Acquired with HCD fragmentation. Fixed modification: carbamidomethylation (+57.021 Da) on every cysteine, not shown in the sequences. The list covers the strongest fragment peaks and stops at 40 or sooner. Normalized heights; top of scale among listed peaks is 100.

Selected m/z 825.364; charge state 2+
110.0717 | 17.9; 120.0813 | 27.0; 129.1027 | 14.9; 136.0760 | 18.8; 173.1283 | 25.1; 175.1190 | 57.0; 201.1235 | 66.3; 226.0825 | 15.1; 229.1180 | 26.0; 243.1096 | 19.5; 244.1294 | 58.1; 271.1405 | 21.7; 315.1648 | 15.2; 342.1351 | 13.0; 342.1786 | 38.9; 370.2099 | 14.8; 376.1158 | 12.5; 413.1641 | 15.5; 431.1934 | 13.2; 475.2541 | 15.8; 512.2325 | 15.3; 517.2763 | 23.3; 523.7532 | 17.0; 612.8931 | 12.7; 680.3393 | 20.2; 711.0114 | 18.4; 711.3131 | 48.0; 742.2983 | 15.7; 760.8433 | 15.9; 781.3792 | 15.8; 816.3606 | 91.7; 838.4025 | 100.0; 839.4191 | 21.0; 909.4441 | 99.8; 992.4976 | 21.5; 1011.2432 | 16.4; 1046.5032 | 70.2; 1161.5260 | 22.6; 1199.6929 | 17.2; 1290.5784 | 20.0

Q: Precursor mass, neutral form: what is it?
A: 1648.713 Da; that is (m/z − 1.00728) times 2.

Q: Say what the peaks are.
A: 175.1190 y1, 517.2763 y5, 680.3393 y6, 781.3792 y7, 838.4025 y8, 909.4441 y9, 1046.5032 y10, 523.7532 y10++, 1161.5260 y11, 1290.5784 y12, 711.3131 y13++, 760.8433 y14++, 229.1180 b2, 201.1235 a2, 816.3606 prec-H2O++, 376.1158 int MED, 110.0717 imm. H, 136.0760 imm. Y

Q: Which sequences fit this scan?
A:
  EVMEDHAGTYGLGDR (99%)